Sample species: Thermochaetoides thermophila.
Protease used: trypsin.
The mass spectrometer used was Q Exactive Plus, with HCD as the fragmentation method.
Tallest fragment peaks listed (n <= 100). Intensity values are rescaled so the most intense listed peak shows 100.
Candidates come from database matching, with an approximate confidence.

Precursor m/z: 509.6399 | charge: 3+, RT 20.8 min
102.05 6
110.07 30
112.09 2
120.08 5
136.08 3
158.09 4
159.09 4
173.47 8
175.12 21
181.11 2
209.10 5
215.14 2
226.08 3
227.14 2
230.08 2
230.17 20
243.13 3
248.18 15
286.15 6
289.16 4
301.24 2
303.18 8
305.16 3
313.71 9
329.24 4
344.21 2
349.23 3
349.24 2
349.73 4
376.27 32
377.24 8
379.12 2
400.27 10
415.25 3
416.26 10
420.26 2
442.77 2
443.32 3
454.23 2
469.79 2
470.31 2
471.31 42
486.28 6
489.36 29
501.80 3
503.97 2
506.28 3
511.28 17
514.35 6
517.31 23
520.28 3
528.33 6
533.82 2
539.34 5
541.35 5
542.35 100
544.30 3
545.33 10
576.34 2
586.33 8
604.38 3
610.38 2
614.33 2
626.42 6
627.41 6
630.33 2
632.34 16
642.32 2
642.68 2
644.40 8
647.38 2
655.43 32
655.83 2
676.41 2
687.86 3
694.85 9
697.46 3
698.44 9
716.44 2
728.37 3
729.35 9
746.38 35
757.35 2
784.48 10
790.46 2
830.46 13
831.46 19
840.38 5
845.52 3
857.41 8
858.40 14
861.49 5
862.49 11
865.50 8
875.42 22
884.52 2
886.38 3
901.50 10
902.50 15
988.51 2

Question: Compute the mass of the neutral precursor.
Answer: Using (m/z − 1.00728) × 3, the mass is 1525.898 Da.

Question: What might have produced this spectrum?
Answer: [TMT6plex]-FPAVADAHIK[TMT6plex], 0.99

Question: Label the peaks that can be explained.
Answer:
110.07 Imm-H
120.08 Imm-F
230.17 cleaved tag
313.71 y3^2
349.23 y4^2
349.24 a1
376.27 y1
377.24 b1
454.23 internal-PAVAD
489.36 y2
545.33 b3
626.42 y3
644.40 b4
697.46 y4
830.46 b6
865.50 y6-H2O
901.50 b7